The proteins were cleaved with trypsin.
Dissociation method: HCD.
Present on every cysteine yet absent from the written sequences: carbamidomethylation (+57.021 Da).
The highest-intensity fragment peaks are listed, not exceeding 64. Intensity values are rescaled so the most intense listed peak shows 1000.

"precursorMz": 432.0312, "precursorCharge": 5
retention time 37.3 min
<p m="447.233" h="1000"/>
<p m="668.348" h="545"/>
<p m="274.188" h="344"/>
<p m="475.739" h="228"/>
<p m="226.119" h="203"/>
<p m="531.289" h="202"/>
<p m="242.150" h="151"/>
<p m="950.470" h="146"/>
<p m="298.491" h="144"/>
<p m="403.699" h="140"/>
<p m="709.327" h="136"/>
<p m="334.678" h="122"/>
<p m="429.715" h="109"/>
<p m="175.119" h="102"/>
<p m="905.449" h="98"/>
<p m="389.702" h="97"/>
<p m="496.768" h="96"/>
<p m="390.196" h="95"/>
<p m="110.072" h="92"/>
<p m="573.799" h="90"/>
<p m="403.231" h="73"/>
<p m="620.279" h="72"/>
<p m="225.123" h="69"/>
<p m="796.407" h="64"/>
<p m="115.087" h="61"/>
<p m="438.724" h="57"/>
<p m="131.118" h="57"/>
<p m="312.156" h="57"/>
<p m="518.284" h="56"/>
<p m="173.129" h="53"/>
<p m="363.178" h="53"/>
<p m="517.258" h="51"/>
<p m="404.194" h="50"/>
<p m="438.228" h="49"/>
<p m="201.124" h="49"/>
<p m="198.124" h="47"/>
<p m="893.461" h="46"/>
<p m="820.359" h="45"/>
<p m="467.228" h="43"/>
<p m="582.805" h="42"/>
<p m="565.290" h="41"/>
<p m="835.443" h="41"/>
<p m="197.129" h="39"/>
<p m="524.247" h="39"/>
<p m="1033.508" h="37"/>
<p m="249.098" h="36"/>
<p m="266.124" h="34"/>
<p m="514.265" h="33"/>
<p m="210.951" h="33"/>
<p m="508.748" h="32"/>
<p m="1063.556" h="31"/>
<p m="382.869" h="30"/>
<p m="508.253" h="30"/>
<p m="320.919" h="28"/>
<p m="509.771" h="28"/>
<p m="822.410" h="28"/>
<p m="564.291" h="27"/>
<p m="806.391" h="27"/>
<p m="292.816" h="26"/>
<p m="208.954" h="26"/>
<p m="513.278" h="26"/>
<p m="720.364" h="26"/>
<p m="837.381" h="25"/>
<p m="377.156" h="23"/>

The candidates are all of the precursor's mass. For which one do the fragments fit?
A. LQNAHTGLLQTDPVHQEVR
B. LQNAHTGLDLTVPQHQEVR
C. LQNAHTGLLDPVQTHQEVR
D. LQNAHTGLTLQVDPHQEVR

B
A count of matched b and y ions gives 9 for A, 18 for B, 10 for C and 9 for D.

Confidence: secure
Assigned peaks:
- 175.119: y1
- 274.188: y2
- 403.231: y3
- 531.289: y4
- 668.348: y5
- 334.678: y5 2+
- 796.407: y6
- 893.461: y7
- 447.233: y7 2+
- 298.491: y7 3+
- 496.768: y8 2+
- 242.150: b2
- 564.291: b5
- 835.443: b8
- 950.470: b9
- 475.739: b9 2+
- 1063.556: b10
- 582.805: b11 2+
- 513.278: y4-H2O
- 514.265: y4-NH3
- 389.702: y6-H2O 2+
- 390.196: y6-NH3 2+
- 438.228: y7-H2O 2+
- 438.724: y7-NH3 2+
- 225.123: b2-NH3
- 467.228: b9-NH3 2+
- 573.799: b11-H2O 2+
- 173.129: internal TV-CO
- 197.129: internal VP
- 198.124: internal PQ-CO
- 201.124: internal TV
- 226.119: internal PQ
- 266.124: internal QH
- 363.178: internal PQH
- 620.279: internal PQHQE
- 110.072: Imm-H